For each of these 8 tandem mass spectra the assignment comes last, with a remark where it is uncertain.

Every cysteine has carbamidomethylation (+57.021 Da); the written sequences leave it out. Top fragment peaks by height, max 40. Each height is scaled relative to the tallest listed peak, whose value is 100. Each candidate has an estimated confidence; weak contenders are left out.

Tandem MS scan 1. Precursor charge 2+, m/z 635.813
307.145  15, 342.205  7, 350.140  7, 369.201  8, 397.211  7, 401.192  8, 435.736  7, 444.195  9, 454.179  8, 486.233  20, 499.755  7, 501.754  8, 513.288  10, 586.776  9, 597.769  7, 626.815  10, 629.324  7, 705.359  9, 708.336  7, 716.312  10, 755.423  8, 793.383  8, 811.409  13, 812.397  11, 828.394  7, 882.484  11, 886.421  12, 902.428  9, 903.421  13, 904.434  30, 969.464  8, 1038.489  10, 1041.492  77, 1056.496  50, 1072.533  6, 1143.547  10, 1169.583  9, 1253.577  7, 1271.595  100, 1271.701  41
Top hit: TLSGTPEVHSN[Deamidated]K
ID confidence: medium, 70%
What each peak is:
| m/z | ion |
|---|---|
| 486.233 | y4 |
| 811.409 | y7 |
| 969.464 | y9 |
| 1056.496 | y10 |
| 1169.583 | y11 |
| 793.383 | y7-H2O |
| 1038.489 | y10-H2O |
| 626.815 | parent-H2O(2+) |

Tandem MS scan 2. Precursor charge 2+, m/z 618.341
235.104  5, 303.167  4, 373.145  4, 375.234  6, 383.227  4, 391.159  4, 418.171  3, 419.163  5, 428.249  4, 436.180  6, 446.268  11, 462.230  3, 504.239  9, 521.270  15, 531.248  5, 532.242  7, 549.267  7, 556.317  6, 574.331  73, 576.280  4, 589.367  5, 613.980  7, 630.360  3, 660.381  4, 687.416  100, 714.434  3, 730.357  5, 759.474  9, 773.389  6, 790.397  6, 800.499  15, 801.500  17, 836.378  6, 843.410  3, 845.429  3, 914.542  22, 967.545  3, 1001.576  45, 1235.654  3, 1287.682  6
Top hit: SFSNLIQAVTR
ID confidence: high, 99%
Protein: Aminopeptidase N (ANPEP, P15144)
What each peak is:
| m/z | ion |
|---|---|
| 375.234 | y3 |
| 446.268 | y4 |
| 574.331 | y5 |
| 687.416 | y6 |
| 800.499 | y7 |
| 914.542 | y8 |
| 1001.576 | y9 |
| 235.104 | b2 |
| 436.180 | b4 |
| 549.267 | b5 |
| 556.317 | y5-H2O |
| 418.171 | b4-H2O |
| 532.242 | b5-NH3 |
| 773.389 | b7-NH3 |
| 521.270 | a5 |
| 428.249 | internal SNLI |

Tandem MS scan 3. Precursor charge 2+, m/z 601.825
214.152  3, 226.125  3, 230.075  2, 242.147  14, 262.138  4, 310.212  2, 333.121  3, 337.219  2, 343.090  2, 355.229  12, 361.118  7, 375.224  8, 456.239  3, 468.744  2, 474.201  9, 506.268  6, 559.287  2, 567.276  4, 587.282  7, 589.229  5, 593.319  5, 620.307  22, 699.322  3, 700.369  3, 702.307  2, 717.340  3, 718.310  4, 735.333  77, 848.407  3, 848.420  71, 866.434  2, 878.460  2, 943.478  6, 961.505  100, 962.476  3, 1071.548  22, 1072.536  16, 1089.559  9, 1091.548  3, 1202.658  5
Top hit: IQLIN[Deamidated]NMLDK
ID confidence: high, 98%
Protein: Phosphoglycerate kinase 1 (PGK1, P00558)
What each peak is:
| m/z | ion |
|---|---|
| 262.138 | y2 |
| 375.224 | y3 |
| 506.268 | y4 |
| 620.307 | y5 |
| 735.333 | y6 |
| 848.420 | y7 |
| 961.505 | y8 |
| 1089.559 | y9 |
| 242.147 | b2 |
| 355.229 | b3 |
| 718.310 | y6-NH3 |
| 943.478 | y8-H2O |
| 1071.548 | y9-H2O |
| 1072.536 | y9-NH3 |
| 337.219 | b3-H2O |
| 214.152 | a2 |
| 593.319 | parent-NH3(2+) |
| 230.075 | internal N[Deamidated]N |
| 361.118 | internal N[Deamidated]NM |
| 474.201 | internal IN[Deamidated]NM |

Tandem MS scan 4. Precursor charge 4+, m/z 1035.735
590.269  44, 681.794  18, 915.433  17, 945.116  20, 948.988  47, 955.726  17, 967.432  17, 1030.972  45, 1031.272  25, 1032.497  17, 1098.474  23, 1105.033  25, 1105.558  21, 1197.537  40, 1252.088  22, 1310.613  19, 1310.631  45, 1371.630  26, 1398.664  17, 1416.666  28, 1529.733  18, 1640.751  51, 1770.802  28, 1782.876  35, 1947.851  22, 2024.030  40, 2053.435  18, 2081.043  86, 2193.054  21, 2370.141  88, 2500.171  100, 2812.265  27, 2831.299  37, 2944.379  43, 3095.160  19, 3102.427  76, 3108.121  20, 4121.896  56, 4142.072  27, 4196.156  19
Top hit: DYRTGPCFTVISNQMCQGQLSGIVCTKTLCCATVGR as its M+1 isotope
ID confidence: fairly high, 85%
Protein: Fibrillin-1 (FBN1, P35555)
What each peak is:
| m/z | ion |
|---|---|
| 1782.876 | y16 |
| 2024.030 | y18 |
| 2081.043 | y19 |
| 1105.033 | y20(2+) |
| 2500.171 | y22 |
| 1371.630 | y24(2+) |
| 1098.474 | b9 |
| 1197.537 | b10 |
| 1310.613 | b11 |
| 1770.802 | b15 |
| 3102.427 | b27 |
| 1032.497 | y19-NH3(2+) |
| 2812.265 | y25-NH3 |
| 590.269 | b10-H2O(2+) |
| 1030.972 | parent-H2O(4+) |

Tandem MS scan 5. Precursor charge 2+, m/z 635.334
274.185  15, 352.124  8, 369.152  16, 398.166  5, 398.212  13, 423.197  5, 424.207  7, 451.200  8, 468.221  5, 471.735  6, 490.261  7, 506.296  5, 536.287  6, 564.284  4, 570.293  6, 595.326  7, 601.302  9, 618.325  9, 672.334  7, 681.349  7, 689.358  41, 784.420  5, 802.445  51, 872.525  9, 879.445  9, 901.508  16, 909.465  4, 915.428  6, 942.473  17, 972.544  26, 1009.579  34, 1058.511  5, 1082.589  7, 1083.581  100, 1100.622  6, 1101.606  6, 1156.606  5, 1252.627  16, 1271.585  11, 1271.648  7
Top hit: WQ[Ammonia-loss]AVLAQTDVR
ID confidence: medium, 70%
What each peak is:
| m/z | ion |
|---|---|
| 274.185 | y2 |
| 490.261 | y4 |
| 618.325 | y5 |
| 689.358 | y6 |
| 802.445 | y7 |
| 901.508 | y8 |
| 972.544 | y9 |
| 1083.581 | y10 |
| 369.152 | b3 |
| 468.221 | b4 |
| 601.302 | y5-NH3 |
| 672.334 | y6-NH3 |
| 784.420 | y7-H2O |
| 352.124 | b3-NH3 |
| 451.200 | b4-NH3 |
| 564.284 | b5-NH3 |

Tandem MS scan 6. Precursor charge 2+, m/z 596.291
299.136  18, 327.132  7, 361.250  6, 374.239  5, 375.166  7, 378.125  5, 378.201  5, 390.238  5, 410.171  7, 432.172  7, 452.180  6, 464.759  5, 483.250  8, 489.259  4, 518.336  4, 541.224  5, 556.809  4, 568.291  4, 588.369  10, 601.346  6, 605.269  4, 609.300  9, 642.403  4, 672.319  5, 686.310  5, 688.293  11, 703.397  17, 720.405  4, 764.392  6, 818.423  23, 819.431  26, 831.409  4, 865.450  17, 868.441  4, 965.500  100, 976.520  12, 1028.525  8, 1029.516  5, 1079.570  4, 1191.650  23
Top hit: YYTYLIMN[Ammonia-loss]K
ID confidence: medium, 70%
What each peak is:
| m/z | ion |
|---|---|
| 375.166 | y3 |
| 601.346 | y5 |
| 764.392 | y6 |
| 865.450 | y7 |
| 1028.525 | y8 |
| 327.132 | b2 |
| 410.171 | b3-H2O |
| 686.310 | b5-H2O |
| 299.136 | a2 |

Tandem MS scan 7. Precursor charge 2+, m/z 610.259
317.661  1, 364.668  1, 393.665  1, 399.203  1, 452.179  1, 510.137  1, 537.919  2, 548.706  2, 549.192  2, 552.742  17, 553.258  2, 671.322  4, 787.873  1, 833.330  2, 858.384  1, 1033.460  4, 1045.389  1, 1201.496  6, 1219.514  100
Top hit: DAPQDFHPDR + a sodium ion in place of a proton (+21.982 Da) (site open)
ID confidence: fairly high, 90%
Protein: Filamin-A (FLNA, P21333)
What each peak is:
| m/z | ion |
|---|---|
| 671.322 | y5 |
| 1033.460 | y8 |
| 552.742 | y9(2+) |
| 549.192 | b5 |
| 833.330 | b7 |
| 1045.389 | b9 |
| 1219.514 | parent |

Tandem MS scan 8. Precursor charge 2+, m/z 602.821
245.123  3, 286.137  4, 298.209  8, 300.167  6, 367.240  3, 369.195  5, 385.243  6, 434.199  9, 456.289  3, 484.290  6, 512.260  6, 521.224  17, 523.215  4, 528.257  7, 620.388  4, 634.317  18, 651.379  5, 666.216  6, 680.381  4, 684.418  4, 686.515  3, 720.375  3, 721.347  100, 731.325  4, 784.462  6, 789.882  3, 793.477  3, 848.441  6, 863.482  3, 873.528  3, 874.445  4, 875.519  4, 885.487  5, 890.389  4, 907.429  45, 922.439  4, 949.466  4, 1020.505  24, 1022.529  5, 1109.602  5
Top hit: AILWSLSGDSR
ID confidence: high, 99%
Protein: Cytoplasmic dynein 1 heavy chain 1 (DYNC1H1, Q14204)
What each peak is:
| m/z | ion |
|---|---|
| 434.199 | y4 |
| 521.224 | y5 |
| 634.317 | y6 |
| 721.347 | y7 |
| 907.429 | y8 |
| 1020.505 | y9 |
| 298.209 | b3 |
| 484.290 | b4 |
| 684.418 | b6 |
| 245.123 | y2-NH3 |
| 890.389 | y8-NH3 |

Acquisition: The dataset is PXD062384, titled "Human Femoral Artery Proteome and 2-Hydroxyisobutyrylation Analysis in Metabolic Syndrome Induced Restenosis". Organism(s): Homo sapiens. Enzyme: trypsin. Mass spectrometer: timsTOF Pro. Where isotope peaks gave a fragment's charge, it was converted to its singly charged m/z.